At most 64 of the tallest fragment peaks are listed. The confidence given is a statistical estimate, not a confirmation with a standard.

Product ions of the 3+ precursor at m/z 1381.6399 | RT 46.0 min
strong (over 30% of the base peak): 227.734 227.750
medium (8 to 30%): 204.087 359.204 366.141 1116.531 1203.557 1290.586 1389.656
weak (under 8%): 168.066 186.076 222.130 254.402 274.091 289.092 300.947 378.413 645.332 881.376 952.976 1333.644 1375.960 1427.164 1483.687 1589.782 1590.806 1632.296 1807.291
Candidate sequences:
1. MYTDIQEPMLNAAQEQFGGNPFASLVSSPSSAEGTQPSR	0.60
Neutral mass: 4141.898 Da
Peak assignments:
  359.204 y3
  645.332 y6
  881.376 b7
  952.976 y19^2
  1116.531 y11
  1203.557 y12
  1290.586 y13
  1375.960 prec-NH3^3
  1389.656 y14
  1589.782 y16

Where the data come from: Digested with trypsin. Frag. method: HCD.